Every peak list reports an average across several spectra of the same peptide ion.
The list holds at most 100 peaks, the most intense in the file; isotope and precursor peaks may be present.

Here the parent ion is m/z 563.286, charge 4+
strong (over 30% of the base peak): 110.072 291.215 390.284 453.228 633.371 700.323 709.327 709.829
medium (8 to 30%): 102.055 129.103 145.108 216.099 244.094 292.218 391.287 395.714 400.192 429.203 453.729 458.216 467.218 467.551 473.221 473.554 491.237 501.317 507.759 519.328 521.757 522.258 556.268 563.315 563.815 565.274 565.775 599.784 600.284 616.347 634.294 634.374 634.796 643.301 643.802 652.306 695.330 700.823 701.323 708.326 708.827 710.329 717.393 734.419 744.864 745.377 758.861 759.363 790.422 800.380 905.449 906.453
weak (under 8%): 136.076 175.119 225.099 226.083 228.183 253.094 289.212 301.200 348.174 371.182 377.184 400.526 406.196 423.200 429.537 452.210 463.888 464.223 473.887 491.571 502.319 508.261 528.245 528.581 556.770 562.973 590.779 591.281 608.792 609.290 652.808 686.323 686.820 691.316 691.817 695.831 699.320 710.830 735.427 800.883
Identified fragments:
y1	291.215
y2	390.284
y3	519.328
y4	633.371
y5	734.419
b4	790.422
b4²⁺	395.714
b5	905.449
b5²⁺	453.228
b6²⁺	521.757
b6³⁺	348.174
b7²⁺	565.274
b7³⁺	377.184
b8²⁺	608.792
b8³⁺	406.196
b9²⁺	652.306
b10²⁺	709.327
b10³⁺	473.221
b11²⁺	758.861
y3-H2O	501.317
y4-NH3	616.347
y5-NH3	717.393
b7-H2O²⁺	556.268
b8-H2O²⁺	599.784
b9-H2O²⁺	643.301
b10-H2O²⁺	700.323
b12-H2O²⁺	800.380
TN internal	216.099
HS internal	225.099
NE-H2O internal	226.083
NE internal	244.094
DH internal	253.094
imm E	102.055
imm H	110.072
cleaved tag	145.108
y1+i	292.218
y2+i	391.287
b5²⁺+i	453.729
b10³⁺+i	473.554
b10³⁺+2i	473.887
y3-H2O+i	502.319
b6²⁺+i	522.258
b7-H2O²⁺+i	556.770
b7²⁺+i	565.775
b8-H2O²⁺+i	600.284
b8²⁺+i	609.290
y4+i	634.374
b9-H2O²⁺+i	643.802
b9²⁺+i	652.808
b10-H2O²⁺+i	700.823
b10-H2O²⁺+2i	701.323
b10²⁺+i	709.829
b10²⁺+2i	710.329
b10²⁺+3i	710.830
y5+i	735.427
b11²⁺+i	759.363
b12-H2O²⁺+i	800.883
b5+i	906.453
Top candidate: (itraq4)-EK(itraq4)EDDHSSSNVTNEVK(itraq4), 0.99
Modifications: an iTRAQ 4-plex tag on the N-terminus, an iTRAQ 4-plex tag on K2 and an iTRAQ 4-plex tag on K16 | Share of listed intensity explained: 76% | Bonds covered: 12 of 15

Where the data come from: The biological source of the sample is Plasmodium falciparum. Note that fragmentation was by HCD.